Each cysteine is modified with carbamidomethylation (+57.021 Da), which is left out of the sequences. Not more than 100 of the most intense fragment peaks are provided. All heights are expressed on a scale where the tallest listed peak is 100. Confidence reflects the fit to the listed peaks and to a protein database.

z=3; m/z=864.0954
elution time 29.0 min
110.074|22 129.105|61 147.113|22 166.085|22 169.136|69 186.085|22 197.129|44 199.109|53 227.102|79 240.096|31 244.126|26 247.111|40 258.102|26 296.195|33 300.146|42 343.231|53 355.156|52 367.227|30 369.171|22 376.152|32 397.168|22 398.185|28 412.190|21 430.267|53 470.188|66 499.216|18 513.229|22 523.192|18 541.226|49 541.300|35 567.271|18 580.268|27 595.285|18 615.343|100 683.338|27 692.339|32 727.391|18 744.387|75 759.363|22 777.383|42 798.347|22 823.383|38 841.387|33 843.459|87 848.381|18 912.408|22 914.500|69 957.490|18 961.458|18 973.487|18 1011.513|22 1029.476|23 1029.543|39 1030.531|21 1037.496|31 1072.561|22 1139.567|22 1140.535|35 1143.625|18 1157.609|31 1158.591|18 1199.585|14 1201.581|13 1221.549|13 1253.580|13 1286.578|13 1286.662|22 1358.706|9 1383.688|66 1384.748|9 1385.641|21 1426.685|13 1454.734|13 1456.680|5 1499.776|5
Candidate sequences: {"VM(ox)ESSKYPVVAPEQDAVEGQSPVK": "99%"}
Modified residues: oxidation on M2
Monoisotopic mass: 2589.2632 Da
Precursor mass error: +0.4 ppm
Matched intensity: 47%
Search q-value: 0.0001
Protein's organism: Oryctolagus cuniculus
Observed mass: 2589.264 Da
Stretches of unproven order: V1-M2, S4-Y7, P8-V9, P12-D15, G19-Q20, P22-V23
Identified fragments: 147.113 is y1, 343.231 is y3, 430.267 is y4, 615.343 is y6, 744.387 is y7, 843.459 is y8, 914.500 is y9, 1383.688 is y13, 692.339 is y13(2+), 1454.734 is y14, 777.383 is y15(2+), 247.111 is b2, 376.152 is b3, 841.387 is b7, 1037.496 is b9, 541.300 is y5-NH3, 1011.513 is y10-H2O, 1139.567 is y11-H2O, 1140.535 is y11-NH3, 683.338 is y13-H2O(2+), 412.190 is b7-H2O(2+), 1072.561 is b10-CH4SO, 1286.662 is b12-H2O, 296.195 is internal PVV, 470.188 is internal PEQD, 541.226 is internal PEQDA

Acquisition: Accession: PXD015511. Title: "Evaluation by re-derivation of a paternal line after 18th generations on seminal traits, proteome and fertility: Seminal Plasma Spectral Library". Sample origin: Oryctolagus cuniculus. Recorded for this sample: strain: paternal line R; material: seminal plasma; extract: 1D SDS-PAGE gel slices, in-gel trypsin digest. The sample was digested using trypsin. The instrument in this experiment was TripleTOF 5600.